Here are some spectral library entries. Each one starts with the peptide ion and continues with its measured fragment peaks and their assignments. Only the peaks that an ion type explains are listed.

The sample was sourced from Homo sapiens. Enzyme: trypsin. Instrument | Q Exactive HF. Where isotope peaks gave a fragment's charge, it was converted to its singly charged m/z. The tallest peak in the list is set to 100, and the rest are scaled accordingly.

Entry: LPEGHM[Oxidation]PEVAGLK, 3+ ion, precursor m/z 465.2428
147.112 (63) y1
183.148 (12) a2
260.196 (20) y2
306.118 (10) int. EGH-H2O
317.218 (12) y3
324.130 (10) int. EGH
357.214 (13) y7^2+
388.255 (19) y4
421.182 (24) int. PEGH
427.547 (17) y12^3+
471.161 (10) int. EGHM[Oxidation]
487.323 (12) y5
527.774 (15) y10^2+
568.218 (18) int. PEGHM[Oxidation]
616.366 (10) y6
640.815 (14) y12^2+
713.417 (100) y7
860.447 (9) y8
1216.632 (24) y12-CH4SO
Est. probability: 99%

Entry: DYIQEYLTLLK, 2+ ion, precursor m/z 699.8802
147.113 (14) y1
251.102 (100) a2
260.195 (12) y2
279.097 (32) b2
474.329 (13) y4
587.410 (15) y5
990.547 (15) y8-NH3
Est. probability: 99%